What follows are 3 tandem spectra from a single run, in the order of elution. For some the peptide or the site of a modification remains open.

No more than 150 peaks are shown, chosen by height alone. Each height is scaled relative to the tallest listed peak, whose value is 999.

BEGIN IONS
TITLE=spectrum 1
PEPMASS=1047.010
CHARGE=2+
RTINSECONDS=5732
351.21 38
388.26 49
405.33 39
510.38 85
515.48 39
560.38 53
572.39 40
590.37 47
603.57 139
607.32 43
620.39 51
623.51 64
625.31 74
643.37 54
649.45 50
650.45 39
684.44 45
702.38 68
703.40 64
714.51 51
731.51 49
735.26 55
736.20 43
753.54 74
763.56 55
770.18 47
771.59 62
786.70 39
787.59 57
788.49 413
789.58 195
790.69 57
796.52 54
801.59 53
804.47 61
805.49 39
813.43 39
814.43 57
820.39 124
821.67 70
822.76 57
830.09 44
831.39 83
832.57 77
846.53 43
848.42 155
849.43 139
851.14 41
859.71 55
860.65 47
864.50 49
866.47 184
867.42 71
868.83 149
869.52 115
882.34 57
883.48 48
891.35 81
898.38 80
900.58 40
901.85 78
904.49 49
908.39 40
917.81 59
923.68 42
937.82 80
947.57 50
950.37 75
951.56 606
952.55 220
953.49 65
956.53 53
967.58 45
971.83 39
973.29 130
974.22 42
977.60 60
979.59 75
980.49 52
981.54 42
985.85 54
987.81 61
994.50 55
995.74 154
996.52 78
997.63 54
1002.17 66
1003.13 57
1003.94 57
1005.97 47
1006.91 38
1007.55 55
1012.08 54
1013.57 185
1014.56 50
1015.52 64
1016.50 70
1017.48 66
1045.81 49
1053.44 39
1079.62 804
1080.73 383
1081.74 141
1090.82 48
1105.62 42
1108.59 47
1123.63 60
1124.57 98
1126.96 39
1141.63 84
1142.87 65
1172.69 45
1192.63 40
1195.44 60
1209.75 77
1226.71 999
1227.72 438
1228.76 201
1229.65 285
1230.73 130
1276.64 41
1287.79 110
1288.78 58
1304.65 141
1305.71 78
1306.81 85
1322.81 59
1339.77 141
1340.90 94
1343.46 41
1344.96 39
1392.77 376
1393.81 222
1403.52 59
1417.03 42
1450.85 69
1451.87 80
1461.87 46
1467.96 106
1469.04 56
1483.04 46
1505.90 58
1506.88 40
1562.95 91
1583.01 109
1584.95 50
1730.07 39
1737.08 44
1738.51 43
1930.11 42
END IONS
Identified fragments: 388.26 [y4] | 603.57 [y6 +TN] | 731.51 [y7 +Q] | 788.49 [y8 +G] | 951.56 [y9 +Y] | 1079.62 [y11 +GA] | 1226.71 [y12 +F] | 1339.77 [y13 +I] | 1467.96 [y14 +Q] | 1583.01 [y15 +D] | 973.29 [y18 2+ +TNF] | 510.38 [b4] | 625.31 [b5 +D] | 866.47 [b7 +QI] | 1013.57 [b8 +F] | 1141.63 [b10 +GA] | 1304.65 [b11 +Y] | 714.51 [y7-NH3] | 607.32 [b5-H2O] | 848.42 [b7-H2O] | 1053.44 [b9-NH3] | 1123.63 [b10-H2O] | 1124.57 [b10-NH3] | 1276.64 [a11] | 789.58 [y8 iso1] | 867.42 [b7 iso1] | 952.55 [y9 iso1] | 1014.56 [b8 iso1] | 1080.73 [y11 iso1] | 1227.72 [y12 iso1] | 1305.71 [b11 iso1] | 1340.90 [y13 iso1] | 1469.04 [y14 iso1]
Putative peptide: FTNFDQIFGAYGQTNGAIK at M+1
Assignment confidence: firm
Could also be: -
Elemental formula: C96H138N24O29
Share of listed intensity explained: 45%
From protein: Protein translocase subunit SecA (secA, Q601A7)

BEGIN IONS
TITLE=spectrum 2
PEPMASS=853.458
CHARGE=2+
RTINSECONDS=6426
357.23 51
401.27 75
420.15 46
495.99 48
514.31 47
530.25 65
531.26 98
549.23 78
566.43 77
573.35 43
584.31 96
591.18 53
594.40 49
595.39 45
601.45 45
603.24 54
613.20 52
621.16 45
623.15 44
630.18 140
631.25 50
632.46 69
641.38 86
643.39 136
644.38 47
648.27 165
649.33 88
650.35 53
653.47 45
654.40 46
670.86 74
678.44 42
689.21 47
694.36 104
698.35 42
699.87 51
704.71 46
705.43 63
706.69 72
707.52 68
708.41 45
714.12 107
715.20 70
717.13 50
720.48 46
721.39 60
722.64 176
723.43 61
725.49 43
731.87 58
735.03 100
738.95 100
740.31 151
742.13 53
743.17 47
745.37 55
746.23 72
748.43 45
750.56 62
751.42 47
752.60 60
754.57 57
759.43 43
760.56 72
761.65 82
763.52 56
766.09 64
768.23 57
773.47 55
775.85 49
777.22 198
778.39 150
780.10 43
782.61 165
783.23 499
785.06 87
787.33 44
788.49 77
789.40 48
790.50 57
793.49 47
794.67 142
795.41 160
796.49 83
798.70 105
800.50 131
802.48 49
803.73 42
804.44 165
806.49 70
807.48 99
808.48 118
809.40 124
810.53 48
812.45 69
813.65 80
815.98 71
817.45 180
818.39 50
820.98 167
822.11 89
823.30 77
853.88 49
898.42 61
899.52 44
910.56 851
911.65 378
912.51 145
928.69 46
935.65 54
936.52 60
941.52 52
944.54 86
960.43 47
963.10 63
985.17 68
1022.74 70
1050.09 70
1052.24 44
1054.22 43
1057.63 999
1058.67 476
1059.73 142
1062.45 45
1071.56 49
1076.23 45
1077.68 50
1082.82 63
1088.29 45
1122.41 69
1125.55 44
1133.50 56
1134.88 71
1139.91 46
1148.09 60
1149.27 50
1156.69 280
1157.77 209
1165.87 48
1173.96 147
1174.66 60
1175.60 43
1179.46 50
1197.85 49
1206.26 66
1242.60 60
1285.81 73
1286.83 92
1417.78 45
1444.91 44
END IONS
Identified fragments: 401.27 [y3 +IIR] | 530.25 [y4 +E] | 643.39 [y5 +L] | 910.56 [y8 +GPI] | 1057.63 [y9 +F] | 1156.69 [y10 +V] | 1285.81 [y11 +E] | 420.15 [b4] | 549.23 [b5 +E] | 648.27 [b6 +V] | 795.41 [b7 +F] | 1062.45 [b10 +GPI] | 1417.78 [b13 +LEI] | 531.26 [b5-H2O] | 630.18 [b6-H2O] | 777.22 [b7-H2O] | 644.38 [y5 iso1] | 649.33 [b6 iso1] | 796.49 [b7 iso1] | 911.65 [y8 iso1] | 1058.67 [y9 iso1] | 1157.77 [y10 iso1]
Putative peptide: M[Oxidation]GSQEVFGPILEIIR at M+1
Assignment confidence: good
Could also be: -
Elemental formula: C76H125N19O23S
Share of listed intensity explained: 34%
From protein: methylmalonate-semialdehyde dehydrogenase (CoA acylating) (mmsA, Q601P8)

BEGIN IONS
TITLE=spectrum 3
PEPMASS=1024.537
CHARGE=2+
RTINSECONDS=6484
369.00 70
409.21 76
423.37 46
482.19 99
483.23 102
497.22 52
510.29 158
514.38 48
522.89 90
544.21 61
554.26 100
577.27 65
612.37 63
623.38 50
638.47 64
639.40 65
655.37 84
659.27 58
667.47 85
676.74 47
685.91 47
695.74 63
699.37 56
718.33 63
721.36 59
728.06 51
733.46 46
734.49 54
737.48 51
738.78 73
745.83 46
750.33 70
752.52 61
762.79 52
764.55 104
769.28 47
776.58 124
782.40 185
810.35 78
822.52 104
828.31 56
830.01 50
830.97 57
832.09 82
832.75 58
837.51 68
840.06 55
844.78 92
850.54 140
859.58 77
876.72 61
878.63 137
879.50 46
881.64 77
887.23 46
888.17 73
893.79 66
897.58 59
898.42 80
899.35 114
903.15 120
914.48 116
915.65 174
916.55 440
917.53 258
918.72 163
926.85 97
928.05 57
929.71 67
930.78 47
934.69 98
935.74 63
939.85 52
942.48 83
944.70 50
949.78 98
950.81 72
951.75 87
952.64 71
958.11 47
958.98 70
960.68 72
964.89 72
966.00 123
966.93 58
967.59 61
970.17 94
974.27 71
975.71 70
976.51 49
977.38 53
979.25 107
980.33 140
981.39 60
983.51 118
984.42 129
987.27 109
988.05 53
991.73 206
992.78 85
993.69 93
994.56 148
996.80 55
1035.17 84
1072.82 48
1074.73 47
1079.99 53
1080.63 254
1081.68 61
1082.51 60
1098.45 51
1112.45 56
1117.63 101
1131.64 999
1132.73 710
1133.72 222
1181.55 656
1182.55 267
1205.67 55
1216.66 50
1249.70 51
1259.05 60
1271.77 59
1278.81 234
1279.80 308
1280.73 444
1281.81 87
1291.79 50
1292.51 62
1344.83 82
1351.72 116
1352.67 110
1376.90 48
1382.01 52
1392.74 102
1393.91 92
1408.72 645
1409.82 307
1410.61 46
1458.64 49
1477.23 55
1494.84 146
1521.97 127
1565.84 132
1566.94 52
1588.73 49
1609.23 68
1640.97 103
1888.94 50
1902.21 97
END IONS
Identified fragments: 554.26 [y4] | 667.47 [y5 +L] | 782.40 [y6 +D] | 1080.63 [y9 +NAL] | 1181.55 [y10 +T] | 1280.73 [y11 +V] | 1351.72 [y12 +A] | 1408.72 [y13 +G] | 1521.97 [y14 +I] | 639.40 [b6] | 1640.97 [b16] | 750.33 [b8-NH3] | 1182.55 [y10 iso1] | 1281.81 [y11 iso1] | 1352.67 [y12 iso1] | 1409.82 [y13 iso1]
Putative peptide: IALNNIGAVTNALDLM[Oxidation]MEK at M+1
Assignment confidence: fair
Could also be: IALNNIGAVTNALDLMM[Oxidation]EK at M+1 (speculative)
The fragments leave the site open.
From protein: Pyruvate dehydrogenase (Lipoamide) e1-beta chain (pdhB, Q601D8)

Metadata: The study covers Mesomycoplasma hyopneumoniae 232 and Mycoplasma feriruminatoris. Washed cell pellets lysed in urea or SDS (FASP) buffer, reduced, alkylated, digested with Lys-C then trypsin, C18 desalted; nanoLC C18 120 min gradient on LTQ-Orbitrap Velos Pro, positive DDA top-20 CID. Experimental condition: strain: 232; material: cells; medium: Hayflick medium without glucose with 0.5% sodium pyruvate; time: 48 h growth. Protease used: trypsin. Run on LTQ Orbitrap Velos, fragmented with CID. Low-resolution MS/MS; allow 0.5 m/z on fragment masses.